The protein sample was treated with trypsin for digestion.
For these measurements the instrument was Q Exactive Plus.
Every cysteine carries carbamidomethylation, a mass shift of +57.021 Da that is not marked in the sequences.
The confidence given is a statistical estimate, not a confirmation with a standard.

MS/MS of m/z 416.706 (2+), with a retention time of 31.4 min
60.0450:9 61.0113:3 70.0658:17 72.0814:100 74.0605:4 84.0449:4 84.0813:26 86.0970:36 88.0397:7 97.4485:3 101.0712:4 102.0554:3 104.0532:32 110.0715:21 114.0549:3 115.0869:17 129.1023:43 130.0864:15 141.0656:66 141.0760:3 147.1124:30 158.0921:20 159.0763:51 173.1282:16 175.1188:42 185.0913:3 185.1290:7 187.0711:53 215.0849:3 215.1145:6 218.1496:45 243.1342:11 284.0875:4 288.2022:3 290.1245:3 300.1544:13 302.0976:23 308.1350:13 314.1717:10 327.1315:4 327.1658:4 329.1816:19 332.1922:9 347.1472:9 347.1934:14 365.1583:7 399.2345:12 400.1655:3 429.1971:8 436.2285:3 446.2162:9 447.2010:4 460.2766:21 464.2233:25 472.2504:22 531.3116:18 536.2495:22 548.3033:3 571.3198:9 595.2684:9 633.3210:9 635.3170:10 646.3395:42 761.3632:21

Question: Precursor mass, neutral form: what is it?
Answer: 831.397 Da, where the mass equals 2 times (m/z − 1.00728).

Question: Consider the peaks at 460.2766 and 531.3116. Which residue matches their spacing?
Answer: The gap is 71.0350, which matches alanine (A), residue mass 71.0371.

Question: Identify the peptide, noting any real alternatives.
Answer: ADDALEAK, probability 0.99

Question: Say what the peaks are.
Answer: 187.0711 = b2; 159.0763 = a2; 218.1496 = y2; 129.1023 = y1-H2O; 646.3395 = y6; 86.0970 = imm L/I; 147.1124 = y1; 84.0813 = imm K-NH3; 302.0976 = b3; 460.2766 = y4; 761.3632 = y7; 329.1816 = y3-H2O; 531.3116 = y5; 130.0864 = y1-NH3; 347.1934 = y3; 300.1544 = internal DAL; 314.1717 = internal ALE; 429.1971 = internal DALE; 88.0397 = imm D; 284.0875 = b3-H2O; 84.0449 = imm E-H2O; 102.0554 = imm E